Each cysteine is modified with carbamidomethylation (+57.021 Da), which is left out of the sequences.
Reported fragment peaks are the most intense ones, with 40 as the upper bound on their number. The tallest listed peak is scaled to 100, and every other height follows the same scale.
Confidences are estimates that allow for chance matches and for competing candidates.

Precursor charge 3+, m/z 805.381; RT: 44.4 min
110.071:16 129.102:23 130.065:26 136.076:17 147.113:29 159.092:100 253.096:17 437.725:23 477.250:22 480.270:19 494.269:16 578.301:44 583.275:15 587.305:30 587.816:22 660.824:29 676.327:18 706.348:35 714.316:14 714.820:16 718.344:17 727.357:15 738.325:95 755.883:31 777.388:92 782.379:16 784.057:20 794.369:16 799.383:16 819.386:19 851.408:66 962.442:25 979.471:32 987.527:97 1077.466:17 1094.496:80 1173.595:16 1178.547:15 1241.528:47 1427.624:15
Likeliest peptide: TPLQHEAPLWM[Oxidation]DQLCTGCIK
Confidence in the match: confident
Other possibilities: none
Molecular formula: C104H164N28O32S3; Monoisotopic mass: 2413.1229 Da; Backbone bonds with an ion: 12 of 19; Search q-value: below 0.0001
Fragment matches: {"y1": 147.113, "y4": 477.250, "y5": 578.301, "y6": 738.325, "y7": 851.408, "y8": 979.471, "y9": 1094.496, "y10": 1241.528, "y11": 1427.624, "y11²⁺": 714.316, "y13²⁺": 819.386, "b6": 706.348, "b7": 777.388, "b8²⁺": 437.725, "b9": 987.527, "b9²⁺": 494.269, "b10": 1173.595, "b10²⁺": 587.305, "b11²⁺": 660.824, "b12²⁺": 718.344, "b13²⁺": 782.379, "y1-H2O": 129.102, "y8-NH3": 962.442, "y9-NH3": 1077.466, "parent-H2O³⁺": 799.383, "imm(H)": 110.071, "imm(W)": 159.092, "y11²⁺+i": 714.820}

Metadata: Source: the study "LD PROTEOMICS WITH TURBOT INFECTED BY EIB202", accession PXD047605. Species of origin: Scophthalmus maximus. Proteins were subjected to digestion with trypsin. Mass spectrometer Q Exactive HF, fragmentation HCD.